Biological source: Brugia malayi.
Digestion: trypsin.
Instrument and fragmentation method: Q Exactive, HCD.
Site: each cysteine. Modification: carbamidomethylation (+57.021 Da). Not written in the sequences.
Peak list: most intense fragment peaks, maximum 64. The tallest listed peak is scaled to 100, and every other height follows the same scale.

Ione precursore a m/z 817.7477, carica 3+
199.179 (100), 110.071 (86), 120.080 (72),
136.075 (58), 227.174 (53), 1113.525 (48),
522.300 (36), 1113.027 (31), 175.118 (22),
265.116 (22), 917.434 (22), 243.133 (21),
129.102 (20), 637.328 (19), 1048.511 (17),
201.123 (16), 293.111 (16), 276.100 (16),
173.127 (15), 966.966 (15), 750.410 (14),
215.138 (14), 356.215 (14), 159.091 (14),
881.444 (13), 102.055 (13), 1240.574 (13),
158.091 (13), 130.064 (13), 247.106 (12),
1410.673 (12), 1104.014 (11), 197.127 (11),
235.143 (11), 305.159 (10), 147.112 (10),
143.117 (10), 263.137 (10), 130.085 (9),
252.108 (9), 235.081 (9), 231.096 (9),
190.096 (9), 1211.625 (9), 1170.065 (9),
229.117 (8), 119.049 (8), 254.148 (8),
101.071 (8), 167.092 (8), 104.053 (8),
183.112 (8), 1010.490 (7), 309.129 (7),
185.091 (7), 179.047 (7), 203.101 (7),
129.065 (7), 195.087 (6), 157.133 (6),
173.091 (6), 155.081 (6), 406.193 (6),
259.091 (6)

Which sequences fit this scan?
ILEYVTANHGLTEEMLDSLFR - very strong, 99%

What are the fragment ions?
175.12 is y1 +R, 522.30 is y4 +SLF, 637.33 is y5 +D, 750.41 is y6 +L, 881.44 is y7 +M, 1010.49 is y8 +E, 1240.57 is y10 +TE, 1410.67 is y12 +GL, 917.43 is y16++, 966.97 is y17++ +V, 1048.51 is y18++ +Y, 1113.03 is y19++ +E, 227.17 is b2 +IL, 356.22 is b3 +E, 1211.63 is b11, 158.09 is y1-NH3, 305.16 is y2-NH3, 1104.01 is y19-H2O++, 199.18 is a2, 155.08 is internal-TA-H2O, 167.09 is internal-HG-CO, 173.09 is internal-TA, 173.13 is internal-VT-CO, 183.11 is internal-VT-H2O, 195.09 is internal-HG, 197.13 is internal-LT-H2O, 201.12 is internal-VT, 203.10 is internal-TE-CO, 215.14 is internal-LT, 229.12 is internal-LD, 231.10 is internal-TE, 235.14 is internal-YV-CO, 243.13 is internal-LE, 252.11 is internal-NH, 259.09 is internal-EE, 263.14 is internal-YV, 265.12 is internal-EY-CO, 293.11 is internal-EY, 309.13 is internal-NHG, 406.19 is internal-LEY, 102.06 is imm E, 104.05 is imm M, 110.07 is imm H, 120.08 is imm F, 136.08 is imm Y, 1113.53 is y19++ isotope